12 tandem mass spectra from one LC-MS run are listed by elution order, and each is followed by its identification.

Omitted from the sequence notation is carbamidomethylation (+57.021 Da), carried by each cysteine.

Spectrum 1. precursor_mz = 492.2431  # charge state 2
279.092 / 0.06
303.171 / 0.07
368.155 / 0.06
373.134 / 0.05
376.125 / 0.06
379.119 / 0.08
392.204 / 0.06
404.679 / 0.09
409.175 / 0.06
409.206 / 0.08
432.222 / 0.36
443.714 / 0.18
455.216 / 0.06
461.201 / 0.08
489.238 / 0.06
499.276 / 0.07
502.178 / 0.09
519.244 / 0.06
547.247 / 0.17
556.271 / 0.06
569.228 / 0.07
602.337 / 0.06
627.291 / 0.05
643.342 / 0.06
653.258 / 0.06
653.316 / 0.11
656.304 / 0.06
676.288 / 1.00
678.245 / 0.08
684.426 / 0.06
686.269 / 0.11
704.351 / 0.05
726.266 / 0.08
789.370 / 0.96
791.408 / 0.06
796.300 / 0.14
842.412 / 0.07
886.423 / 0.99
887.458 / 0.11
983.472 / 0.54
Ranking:
#1 PPIEDEAGR, probability 99%
Matched intensity: 66% | Bond coverage: 5 of 8 | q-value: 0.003
Assignments: {"676.288": "y6", "886.423": "y8", "789.370": "y7", "983.472": "precursor", "432.222": "y4", "443.714": "y8^2+", "547.247": "y5", "455.216": "PIED internal", "373.134": "DEAG internal"}

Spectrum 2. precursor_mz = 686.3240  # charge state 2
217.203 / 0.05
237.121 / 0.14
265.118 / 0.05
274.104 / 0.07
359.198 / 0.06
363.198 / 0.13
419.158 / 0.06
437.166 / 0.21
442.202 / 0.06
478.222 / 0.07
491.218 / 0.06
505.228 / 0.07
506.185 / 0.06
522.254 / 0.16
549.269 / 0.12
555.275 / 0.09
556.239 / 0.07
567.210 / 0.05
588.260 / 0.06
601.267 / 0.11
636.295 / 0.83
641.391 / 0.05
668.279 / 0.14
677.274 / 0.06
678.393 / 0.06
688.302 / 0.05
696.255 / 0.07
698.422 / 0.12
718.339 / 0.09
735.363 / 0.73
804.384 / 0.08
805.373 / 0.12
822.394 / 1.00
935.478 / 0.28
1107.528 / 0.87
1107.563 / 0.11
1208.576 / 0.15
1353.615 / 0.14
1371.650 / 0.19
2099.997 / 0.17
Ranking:
#1 YTGDLSVSADSTR, probability 99%
Matched intensity: 69% | Bond coverage: 8 of 12 | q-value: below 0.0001
Assignments: {"822.394": "y8", "1107.528": "y11", "636.295": "y6", "735.363": "y7", "935.478": "y9", "437.166": "b4", "1208.576": "y12", "237.121": "a2", "363.198": "y3", "805.373": "b8-H2O", "718.339": "b7-H2O", "804.384": "y8-H2O", "274.104": "TGD internal", "478.222": "y4", "419.158": "b4-H2O", "265.118": "b2"}

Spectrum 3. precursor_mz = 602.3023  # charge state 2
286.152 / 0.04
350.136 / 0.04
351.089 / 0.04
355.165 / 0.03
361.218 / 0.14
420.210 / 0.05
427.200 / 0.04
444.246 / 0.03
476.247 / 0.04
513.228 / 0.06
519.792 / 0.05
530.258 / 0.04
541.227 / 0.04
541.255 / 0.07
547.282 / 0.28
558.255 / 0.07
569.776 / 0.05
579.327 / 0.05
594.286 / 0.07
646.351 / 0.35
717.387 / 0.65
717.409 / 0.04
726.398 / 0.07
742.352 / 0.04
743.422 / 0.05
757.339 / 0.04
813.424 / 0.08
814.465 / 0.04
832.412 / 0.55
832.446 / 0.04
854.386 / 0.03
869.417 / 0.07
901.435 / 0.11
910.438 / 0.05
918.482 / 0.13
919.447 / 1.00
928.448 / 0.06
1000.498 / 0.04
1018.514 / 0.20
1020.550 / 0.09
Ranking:
#1 ANVSDAVADSVR, probability 99%
Matched intensity: 72% | Bond coverage: 8 of 11 | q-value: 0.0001
Assignments: {"919.447": "y9", "717.387": "y7", "832.412": "y8", "646.351": "y6", "547.282": "y5", "1018.514": "y10", "361.218": "y3", "901.435": "y9-H2O", "558.255": "b6", "541.227": "b6-NH3", "530.258": "y5-NH3", "476.247": "y4", "1000.498": "y10-H2O", "355.165": "b4-NH3"}

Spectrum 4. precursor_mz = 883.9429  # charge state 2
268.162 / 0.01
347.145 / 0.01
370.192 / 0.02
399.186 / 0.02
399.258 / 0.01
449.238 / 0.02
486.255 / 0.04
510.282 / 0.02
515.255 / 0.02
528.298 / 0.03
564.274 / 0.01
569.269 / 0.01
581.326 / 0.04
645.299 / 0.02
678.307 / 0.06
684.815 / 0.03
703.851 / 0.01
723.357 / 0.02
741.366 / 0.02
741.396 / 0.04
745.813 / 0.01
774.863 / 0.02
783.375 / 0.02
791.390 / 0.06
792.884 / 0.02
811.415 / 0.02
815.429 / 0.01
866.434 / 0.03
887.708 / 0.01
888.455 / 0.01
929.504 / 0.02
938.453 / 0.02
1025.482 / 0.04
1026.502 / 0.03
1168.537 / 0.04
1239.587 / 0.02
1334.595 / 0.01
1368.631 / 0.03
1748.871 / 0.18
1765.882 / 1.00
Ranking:
#1 IATLEAESFINEHHR, probability 90%
Matched intensity: 14% | Bond coverage: 6 of 14 | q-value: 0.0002
Assignments: {"1168.537": "y9", "581.326": "b6-H2O", "684.815": "y11^2+", "528.298": "b5", "1368.631": "y11", "741.366": "y12^2+", "1239.587": "y10", "449.238": "y3", "783.375": "y13-NH3^2+", "815.429": "b8", "399.258": "b4", "268.162": "b3-H2O"}

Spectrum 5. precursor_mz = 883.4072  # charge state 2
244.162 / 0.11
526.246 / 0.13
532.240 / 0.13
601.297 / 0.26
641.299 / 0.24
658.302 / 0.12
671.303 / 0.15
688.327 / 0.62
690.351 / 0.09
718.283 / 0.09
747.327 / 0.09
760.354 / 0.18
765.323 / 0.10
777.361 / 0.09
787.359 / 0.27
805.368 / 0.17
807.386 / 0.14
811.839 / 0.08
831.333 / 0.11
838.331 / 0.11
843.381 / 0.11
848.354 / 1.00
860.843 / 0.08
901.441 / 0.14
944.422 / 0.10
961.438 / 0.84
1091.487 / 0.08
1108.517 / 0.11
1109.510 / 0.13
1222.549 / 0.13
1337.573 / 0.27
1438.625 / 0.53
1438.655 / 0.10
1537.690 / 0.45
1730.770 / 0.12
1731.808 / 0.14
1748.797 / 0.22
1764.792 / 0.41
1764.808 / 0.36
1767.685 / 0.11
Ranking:
#1 EVVTDNFLCSGGNEPK, probability 99%
Matched intensity: 66% | Bond coverage: 10 of 15 | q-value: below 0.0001
Assignments: {"848.354": "y8", "961.438": "y9", "688.327": "y7", "1438.625": "y13", "1537.690": "y14", "787.359": "b7-H2O", "1337.573": "y12", "601.297": "y6", "760.354": "y14-H2O^2+", "805.368": "b7", "671.303": "y7-NH3", "901.441": "b8-NH3", "526.246": "b5-H2O", "1222.549": "b11", "658.302": "b6", "244.162": "y2", "1108.517": "y10", "831.333": "y8-NH3", "944.422": "y9-NH3", "1091.487": "y10-NH3"}

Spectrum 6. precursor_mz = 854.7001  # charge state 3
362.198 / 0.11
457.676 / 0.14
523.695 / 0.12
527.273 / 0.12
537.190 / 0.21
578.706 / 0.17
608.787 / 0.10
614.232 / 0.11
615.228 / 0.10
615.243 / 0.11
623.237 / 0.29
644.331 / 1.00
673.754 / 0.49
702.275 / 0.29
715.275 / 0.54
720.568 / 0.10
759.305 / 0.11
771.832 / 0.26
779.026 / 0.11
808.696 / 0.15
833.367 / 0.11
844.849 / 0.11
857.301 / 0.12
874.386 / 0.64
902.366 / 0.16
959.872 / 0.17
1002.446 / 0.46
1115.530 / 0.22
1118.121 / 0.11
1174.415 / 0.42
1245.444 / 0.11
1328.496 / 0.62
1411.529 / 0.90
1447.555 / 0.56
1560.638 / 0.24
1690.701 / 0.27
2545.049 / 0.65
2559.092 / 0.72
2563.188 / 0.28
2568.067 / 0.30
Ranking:
#1 DSHYEHGSCTATTLQDDPWWR, probability 90%
Matched intensity: 58% | Bond coverage: 9 of 20 | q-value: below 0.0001
Assignments: {"644.331": "y4", "874.386": "y6", "1328.496": "b12-H2O", "1447.555": "b13", "715.275": "b13-H2O^2+", "673.754": "b12^2+", "1002.446": "y7", "1174.415": "b10", "623.237": "b11^2+", "771.832": "b14-H2O^2+", "1560.638": "b14", "1115.530": "y8", "537.190": "b9^2+", "578.706": "b10-H2O^2+", "959.872": "b17^2+", "902.366": "b16^2+", "844.849": "b15^2+", "614.232": "b5-H2O", "1245.444": "b11", "608.787": "y9^2+"}

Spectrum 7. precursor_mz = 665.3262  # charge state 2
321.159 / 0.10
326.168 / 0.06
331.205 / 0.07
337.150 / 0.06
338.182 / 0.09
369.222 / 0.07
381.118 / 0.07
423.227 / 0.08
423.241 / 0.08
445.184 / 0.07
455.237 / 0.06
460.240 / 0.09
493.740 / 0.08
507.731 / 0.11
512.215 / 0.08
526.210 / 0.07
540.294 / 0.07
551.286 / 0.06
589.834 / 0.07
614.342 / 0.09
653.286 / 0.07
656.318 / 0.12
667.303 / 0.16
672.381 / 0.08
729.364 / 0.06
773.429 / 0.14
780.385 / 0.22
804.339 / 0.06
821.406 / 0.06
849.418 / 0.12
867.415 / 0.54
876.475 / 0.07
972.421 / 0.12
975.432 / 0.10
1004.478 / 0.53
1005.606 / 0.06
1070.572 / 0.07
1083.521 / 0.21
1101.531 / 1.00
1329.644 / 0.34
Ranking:
#1 DLPHSLEDFTR, probability 99%
Matched intensity: 59% | Bond coverage: 5 of 10 | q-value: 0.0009
Assignments: {"1101.531": "y9", "867.415": "y7", "1004.478": "y8", "1329.644": "precursor", "780.385": "y6", "1083.521": "y9-H2O", "667.303": "y5", "656.318": "precursor-H2O^2+", "338.182": "HSL internal", "493.740": "y8-H2O^2+", "326.168": "b3"}

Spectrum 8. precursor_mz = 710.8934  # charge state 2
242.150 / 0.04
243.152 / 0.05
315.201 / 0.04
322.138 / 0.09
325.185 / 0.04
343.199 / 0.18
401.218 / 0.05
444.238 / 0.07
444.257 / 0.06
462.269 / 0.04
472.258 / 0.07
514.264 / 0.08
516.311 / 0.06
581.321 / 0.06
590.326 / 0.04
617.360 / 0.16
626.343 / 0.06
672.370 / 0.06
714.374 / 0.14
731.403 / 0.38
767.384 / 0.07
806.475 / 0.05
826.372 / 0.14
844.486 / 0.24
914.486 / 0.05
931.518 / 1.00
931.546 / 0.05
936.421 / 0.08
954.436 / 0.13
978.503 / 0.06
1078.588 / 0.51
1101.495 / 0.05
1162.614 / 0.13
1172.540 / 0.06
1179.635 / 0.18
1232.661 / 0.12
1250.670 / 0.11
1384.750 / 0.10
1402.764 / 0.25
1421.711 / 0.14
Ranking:
#1 GLATFSLNTANLAK, probability 99%
Matched intensity: 68% | Bond coverage: 8 of 13 | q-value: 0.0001
Assignments: {"931.518": "y9", "1078.588": "y10", "731.403": "y7", "844.486": "y8", "343.199": "b4", "1179.635": "y11", "617.360": "y6", "714.374": "y7-NH3", "1162.614": "y11-NH3", "1232.661": "y12-H2O", "1250.670": "y12", "472.258": "b5-H2O", "516.311": "y5", "581.321": "y11-H2O^2+", "672.370": "b7-H2O", "914.486": "y9-NH3", "325.185": "b4-H2O", "590.326": "y11^2+", "242.150": "b3", "315.201": "a4"}
Another precursor seems to contribute: SYAFQDEMYIR (2+, m/z 711.82): b3 322.138, y6 826.372, y7 954.436, y8 1101.495, y9 1172.540

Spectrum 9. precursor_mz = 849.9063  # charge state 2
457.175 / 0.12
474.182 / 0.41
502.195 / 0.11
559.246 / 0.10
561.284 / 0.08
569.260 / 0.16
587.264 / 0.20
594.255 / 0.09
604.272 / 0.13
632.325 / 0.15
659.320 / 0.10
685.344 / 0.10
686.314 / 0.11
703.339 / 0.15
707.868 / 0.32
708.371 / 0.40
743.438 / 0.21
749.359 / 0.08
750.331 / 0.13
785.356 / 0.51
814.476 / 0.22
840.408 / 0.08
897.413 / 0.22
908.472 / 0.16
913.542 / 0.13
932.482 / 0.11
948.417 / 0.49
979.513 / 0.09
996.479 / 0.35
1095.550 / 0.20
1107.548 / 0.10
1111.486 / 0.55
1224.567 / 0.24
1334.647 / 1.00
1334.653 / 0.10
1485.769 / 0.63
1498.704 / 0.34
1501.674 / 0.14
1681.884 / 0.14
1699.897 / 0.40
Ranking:
#1 VDGNAFVVFGVM(ox)NGEK, probability 90%
Matched intensity: 15% | Bond coverage: 4 of 15 | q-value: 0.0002
Assignments: {"996.479": "y9", "897.413": "y8", "1095.550": "y10", "703.339": "b7", "604.272": "b6", "932.482": "y9-CH4SO", "686.314": "b7-NH3", "594.255": "y5"}
Another precursor seems to contribute: ITAPDM(ox)AAVAGAANVAIK (2+, m/z 850.46): y8 743.438, y9 814.476, y10 913.542, y16 1485.769

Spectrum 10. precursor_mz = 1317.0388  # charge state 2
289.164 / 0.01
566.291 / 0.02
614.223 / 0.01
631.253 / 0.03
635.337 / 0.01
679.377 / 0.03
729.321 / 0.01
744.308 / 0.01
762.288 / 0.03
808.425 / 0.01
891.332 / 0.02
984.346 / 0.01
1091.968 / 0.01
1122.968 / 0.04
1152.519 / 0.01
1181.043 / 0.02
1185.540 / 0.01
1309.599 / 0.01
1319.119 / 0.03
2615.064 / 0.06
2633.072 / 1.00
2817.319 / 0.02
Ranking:
#1 DCIGNAMETTVCDDDQELDYLR, probability 90%
Matched intensity: 84% | Bond coverage: 7 of 21 | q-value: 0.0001
Assignments: {"2633.072": "precursor", "1122.968": "y19^2+", "679.377": "y5", "631.253": "b6", "762.288": "b7", "891.332": "b8", "566.291": "y4", "614.223": "b6-NH3", "808.425": "y6"}

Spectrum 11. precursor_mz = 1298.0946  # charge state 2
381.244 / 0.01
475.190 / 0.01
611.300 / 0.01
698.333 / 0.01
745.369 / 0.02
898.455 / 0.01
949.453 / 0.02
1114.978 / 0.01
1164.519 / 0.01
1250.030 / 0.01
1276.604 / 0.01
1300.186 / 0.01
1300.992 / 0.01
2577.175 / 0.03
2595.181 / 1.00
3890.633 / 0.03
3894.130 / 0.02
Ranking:
#1 APVLDDSTVSQLCEMGFPLEACR, probability 90%
Matched intensity: 88% | Bond coverage: 7 of 22 | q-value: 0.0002
Assignments: {"2595.181": "precursor", "949.453": "y8", "745.369": "y6", "898.455": "b9", "1164.519": "y20^2+", "698.333": "b7", "381.244": "b4", "611.300": "b6"}

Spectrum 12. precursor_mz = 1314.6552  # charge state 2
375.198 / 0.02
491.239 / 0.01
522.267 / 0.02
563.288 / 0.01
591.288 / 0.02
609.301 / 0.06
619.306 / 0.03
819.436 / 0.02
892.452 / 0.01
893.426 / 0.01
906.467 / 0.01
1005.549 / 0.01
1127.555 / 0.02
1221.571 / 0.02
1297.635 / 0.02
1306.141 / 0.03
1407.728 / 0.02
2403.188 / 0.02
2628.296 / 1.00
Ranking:
#1 NIFFSPLSVSMALSELCLGAGGETK, probability 90%
Matched intensity: 95% | Bond coverage: 9 of 24 | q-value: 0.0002
Assignments: {"2628.296": "precursor", "609.301": "b5", "1306.141": "precursor-NH3^2+", "619.306": "y7", "819.436": "b7", "1407.728": "b13", "591.288": "b5-H2O", "1127.555": "y22^2+", "522.267": "b4", "375.198": "b3", "1221.571": "y12", "906.467": "b8", "1005.549": "b9", "491.239": "y5"}

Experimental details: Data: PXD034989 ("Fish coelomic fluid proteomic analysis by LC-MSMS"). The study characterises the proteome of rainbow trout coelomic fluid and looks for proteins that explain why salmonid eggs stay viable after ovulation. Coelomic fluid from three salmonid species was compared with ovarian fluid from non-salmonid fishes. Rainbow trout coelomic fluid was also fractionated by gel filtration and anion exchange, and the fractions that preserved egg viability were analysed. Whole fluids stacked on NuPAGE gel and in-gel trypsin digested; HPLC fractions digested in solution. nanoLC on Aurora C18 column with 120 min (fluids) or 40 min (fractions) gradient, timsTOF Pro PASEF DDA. The digest was prepared with trypsin. Acquisition was done on timsTOF Pro.